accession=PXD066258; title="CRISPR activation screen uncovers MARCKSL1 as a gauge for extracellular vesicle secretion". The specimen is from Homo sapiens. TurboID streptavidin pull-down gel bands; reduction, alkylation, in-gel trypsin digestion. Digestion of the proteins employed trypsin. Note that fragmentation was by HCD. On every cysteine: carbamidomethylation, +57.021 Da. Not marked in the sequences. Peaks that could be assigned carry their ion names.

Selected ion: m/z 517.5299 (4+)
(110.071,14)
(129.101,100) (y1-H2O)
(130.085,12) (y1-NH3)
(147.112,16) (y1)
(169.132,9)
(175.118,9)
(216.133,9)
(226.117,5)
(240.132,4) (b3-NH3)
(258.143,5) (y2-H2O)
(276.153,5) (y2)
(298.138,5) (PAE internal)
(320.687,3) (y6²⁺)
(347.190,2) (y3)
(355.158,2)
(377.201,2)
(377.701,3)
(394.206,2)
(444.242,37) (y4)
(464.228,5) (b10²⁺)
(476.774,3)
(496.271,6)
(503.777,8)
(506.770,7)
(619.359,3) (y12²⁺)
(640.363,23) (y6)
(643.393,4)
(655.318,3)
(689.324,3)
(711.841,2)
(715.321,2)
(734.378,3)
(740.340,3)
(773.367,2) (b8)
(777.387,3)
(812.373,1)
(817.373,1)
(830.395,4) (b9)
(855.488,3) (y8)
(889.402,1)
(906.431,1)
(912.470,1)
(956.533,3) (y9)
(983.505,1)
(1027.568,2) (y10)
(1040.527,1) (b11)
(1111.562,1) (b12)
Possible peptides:
  GAKKEGSDGPLATSKPVPAEK [confident, 99%]
PTMs: none | Chemical formula: C89H151N25O31 | Theoretical neutral mass: 2066.1008 Da | Precursor mass error: -5.0 ppm | Share of listed intensity explained: 69% | Bond coverage: 11 of 20 | Protein: Signal recognition particle receptor subunit alpha (SRPRA, P08240) | Protein positions: 171-191 | Order taken from the database: G1-D8, S14-K15, P16-V17